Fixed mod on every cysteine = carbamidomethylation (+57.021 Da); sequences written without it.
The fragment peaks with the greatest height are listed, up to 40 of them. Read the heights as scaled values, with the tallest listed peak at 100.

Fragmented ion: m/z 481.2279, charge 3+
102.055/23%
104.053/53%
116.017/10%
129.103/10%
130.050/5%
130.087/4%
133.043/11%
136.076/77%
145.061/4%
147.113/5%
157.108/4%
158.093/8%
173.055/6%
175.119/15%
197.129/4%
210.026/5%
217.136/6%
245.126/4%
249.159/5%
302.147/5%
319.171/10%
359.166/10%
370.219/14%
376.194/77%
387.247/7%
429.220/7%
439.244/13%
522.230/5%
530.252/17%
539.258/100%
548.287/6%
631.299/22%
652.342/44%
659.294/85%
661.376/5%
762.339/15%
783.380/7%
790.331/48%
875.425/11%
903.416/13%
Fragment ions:
539.258: y5
659.294: b6
136.076: imm(Y)
376.194: y4
104.053: imm(M)
790.331: b7
652.342: y6
102.055: imm(E)
631.299: a6
530.252: b5
175.119: y1
762.339: a7
370.219: b4
903.416: b8
133.043: imm(C(cam))
875.425: a8
319.171: y3
359.166: y4-NH3
158.093: y1-NH3
783.380: y7
522.230: y5-NH3
302.147: y3-NH3
145.061: internal GS
157.108: y1-H2O
245.126: y2-NH3
Matches:
1. RAAACEMLYGGSR (prob. 99%)
Modifications: only the fixed ones
Formula: C58H96N20O19S2
Calculated monoisotopic mass: 1440.6602 Da
Explained intensity: 87%
Bond coverage: 8 of 12
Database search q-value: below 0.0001
Protein match: Uncharacterized protein (LtaPh_1911500, A0A640KEZ5)
Stretches of unproven order: R1-A4, G11-S12

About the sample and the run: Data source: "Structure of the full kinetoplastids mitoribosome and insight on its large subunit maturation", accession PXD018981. Organisms in this study: Leishmania tarentolae and Trypanosoma cruzi cruzi. Proteolysis: trypsin. The data come from Q Exactive.